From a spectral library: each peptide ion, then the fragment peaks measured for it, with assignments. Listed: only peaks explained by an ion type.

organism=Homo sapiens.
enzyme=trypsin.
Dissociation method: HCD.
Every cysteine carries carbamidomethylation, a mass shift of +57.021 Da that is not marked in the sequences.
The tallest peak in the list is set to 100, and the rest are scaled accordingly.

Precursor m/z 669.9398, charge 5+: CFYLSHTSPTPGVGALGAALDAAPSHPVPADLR
110.072	26	immonium H
120.081	26	immonium F
127.087	13	int. PG-CO
133.044	6	a1
136.076	20	immonium Y
155.082	17	int. PG
169.097	7	int. AP
171.112	8	int. LG
175.119	14	y1
200.103	18	int. GAA
228.135	11	int. VGA
229.119	7	int. LD
242.149	9	int. GAL
254.150	9	int. PGV
268.166	24	int. VPA
280.111	24	a2
288.203	100	y2
300.155	10	int. ALD
308.107	15	b2
311.172	14	int. PGVG
313.187	10	int. ALGA
322.151	6	int. PSH
371.194	6	int. AALD
382.209	9	int. PGVGA
452.756	9	y8 2+
471.167	9	b3
544.797	29	y10 2+
571.322	20	y5
580.321	11	y11 2+
615.833	19	y12 2+
673.347	28	y13 2+
674.804	18	b12 2+
724.346	8	b13 2+
729.887	18	y14 2+
743.841	6	b14-H2O 2+
752.848	26	b14 2+
765.406	12	y15 2+
767.442	61	y7
788.375	14	b15 2+
829.439	17	y17 2+
996.417	9	b8
1088.589	30	y10
1176.512	12	b10-H2O
1194.527	20	b10
Assignment confidence: very high

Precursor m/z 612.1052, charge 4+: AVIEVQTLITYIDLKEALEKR
101.071	8	immonium Q
102.055	8	immonium E
136.075	25	immonium Y
143.117	100	a2
171.112	48	b2
175.118	25	y1
187.143	9	int. TL-CO
197.127	7	int. TL-H2O
215.138	39	int. TL
228.134	15	int. VQ
237.122	15	int. TY-CO
243.133	45	int. IE
265.117	12	int. TY
284.196	7	b3
303.213	25	y2
329.181	5	int. VQT
342.200	8	int. VIE
413.239	16	b4
493.802	15	y8 2+
512.306	8	b5
551.313	11	y9 2+
607.855	18	y10 2+
616.377	12	y5
689.388	25	y11 2+
723.393	7	b7-H2O
731.402	10	y12-NH3 2+
739.911	68	y12 2+
745.419	27	y6
796.453	51	y13 2+
852.998	14	y14 2+
853.497	18	y14 2+ 13C
873.514	18	y7
903.519	27	y15 2+
959.029	10	y16-NH3 2+
967.545	12	y16 2+
986.599	11	y8
1017.088	8	y17 2+
1101.622	21	y9
1214.698	11	y10
1478.822	7	y12
Assignment confidence: very high

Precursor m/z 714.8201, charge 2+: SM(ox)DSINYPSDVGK
129.102	67	y1-H2O
130.087	19	y1-NH3
136.076	26	immonium Y
147.113	34	y1
171.076	29	b2-CH4SO
204.135	26	y2
235.075	41	b2
300.120	12	int. PSD
303.203	16	y3
332.094	6	b3-H2O
350.102	26	b3
399.186	13	int. PSDV
419.124	29	b4-H2O
437.133	15	b4
532.207	6	b5-H2O
602.315	100	y6
682.819	11	precursor-CH4SO 2+
747.364	16	y7-H2O
765.377	34	y7
810.304	4	b7-NH3
879.420	42	y8
1194.560	34	y11
Assignment confidence: very high

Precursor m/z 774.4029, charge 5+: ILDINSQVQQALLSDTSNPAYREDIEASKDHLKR
101.071	24	immonium Q
157.133	8	int. AL-CO
175.118	20	y1
185.128	8	int. AL
199.180	45	a2
200.101	7	int. QA
201.123	13	int. LS
227.175	27	b2
228.134	12	int. IN
257.124	14	int. QQ
313.187	7	int. QAL
342.201	28	b3
477.777	12	y8 2+
542.299	7	y9 2+
553.357	23	y4
569.329	10	b5
598.839	18	y10 2+
643.336	9	y16 3+
656.358	9	b6
668.386	10	y5
710.361	10	y18 3+
744.042	31	y19 3+
766.414	6	b7-H2O
767.394	7	b7-NH3
782.385	36	y20 3+
784.417	21	b7
811.397	100	y21 3+
849.090	86	y22 3+
866.461	8	b8-NH3
883.493	23	b8
886.785	29	y23 3+
910.465	20	y24 3+
954.551	7	y8
964.499	35	y16 2+
1011.542	8	b9
1021.522	9	y17 2+
1065.037	10	y18 2+
1115.560	12	y19 2+
1173.070	6	y20 2+
1208.087	6	y21-NH3 2+
1210.638	16	b11
1216.595	24	y21 2+
1273.134	7	y22 2+
Assignment confidence: very high